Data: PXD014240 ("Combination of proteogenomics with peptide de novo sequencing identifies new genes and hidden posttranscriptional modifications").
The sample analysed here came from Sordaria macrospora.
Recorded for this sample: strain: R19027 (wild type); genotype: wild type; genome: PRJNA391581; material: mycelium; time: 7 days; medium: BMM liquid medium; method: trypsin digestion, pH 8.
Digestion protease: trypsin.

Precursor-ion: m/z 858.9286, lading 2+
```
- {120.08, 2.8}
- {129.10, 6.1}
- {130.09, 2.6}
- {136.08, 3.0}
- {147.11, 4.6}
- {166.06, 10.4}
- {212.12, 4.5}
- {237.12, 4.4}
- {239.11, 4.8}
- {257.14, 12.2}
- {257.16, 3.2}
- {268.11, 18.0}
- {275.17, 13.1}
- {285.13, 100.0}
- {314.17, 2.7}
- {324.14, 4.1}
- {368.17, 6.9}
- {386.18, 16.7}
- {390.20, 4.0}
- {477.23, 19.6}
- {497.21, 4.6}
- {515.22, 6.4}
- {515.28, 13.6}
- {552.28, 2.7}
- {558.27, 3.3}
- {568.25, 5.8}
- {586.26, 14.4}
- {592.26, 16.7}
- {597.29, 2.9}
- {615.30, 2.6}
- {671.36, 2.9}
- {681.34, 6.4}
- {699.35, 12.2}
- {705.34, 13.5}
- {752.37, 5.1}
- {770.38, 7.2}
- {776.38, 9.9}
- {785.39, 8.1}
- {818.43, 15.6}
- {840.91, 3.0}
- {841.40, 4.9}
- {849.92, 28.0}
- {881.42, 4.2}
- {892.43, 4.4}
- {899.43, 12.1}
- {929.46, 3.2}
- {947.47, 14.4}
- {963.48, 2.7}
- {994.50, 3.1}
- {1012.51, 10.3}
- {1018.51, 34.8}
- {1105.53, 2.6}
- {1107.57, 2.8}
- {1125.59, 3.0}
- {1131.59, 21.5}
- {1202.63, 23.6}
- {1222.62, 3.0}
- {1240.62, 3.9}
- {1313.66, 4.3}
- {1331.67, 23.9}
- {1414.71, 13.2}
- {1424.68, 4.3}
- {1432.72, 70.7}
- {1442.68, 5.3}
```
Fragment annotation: 120.08 is immonium F, 129.10 is y1-H2O+, 130.09 is y1-NH3+, 147.11 is y1+, 239.11 is internal HT, 257.14 is a2+, 257.16 is y2-H2O+, 275.17 is y2+, 285.13 is b2+, 314.17 is internal EAL, 368.17 is b3-H2O+, 386.18 is b3+, 390.20 is y3+, 477.23 is y4+, 497.21 is b4-H2O+, 515.22 is b4+, 558.27 is a5+, 568.25 is b5-H2O+, 586.26 is b5+, 592.26 is y5+, 671.36 is a6+, 681.34 is b6-H2O+, 699.35 is b6+, 705.34 is y6+, 752.37 is b7-H2O+, 770.38 is b7+, 776.38 is y14-H2O++, 785.39 is y14++, 818.43 is y7+, 849.92 is precursor-H2O++, 881.42 is b8-H2O+, 899.43 is b8+, 929.46 is y8-H2O+, 947.47 is y8+, 994.50 is b9-H2O+, 1012.51 is b9+, 1018.51 is y9+, 1125.59 is b10+, 1131.59 is y10+, 1202.63 is y11+, 1222.62 is b11-H2O+, 1240.62 is b11+, 1313.66 is y12-H2O+, 1331.67 is y12+, 1414.71 is y13-H2O+, 1432.72 is y13+, 1442.68 is b13+
Assignment: FHTEALAELLDSDQK
Confidence: confident
PTMs: none; Formula: C75H117N19O27; Mass error: +3.5 ppm; Explained intensity: 87%; Bonds covered: 14 of 14; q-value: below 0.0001; Protein: eRF1/Pelota-like N-terminal domain-containing protein (SMACR_08845, A0A8S8ZVL2); Location: 131-145; Taxon: Sordaria macrospora; Order not fixed by the main ion series: none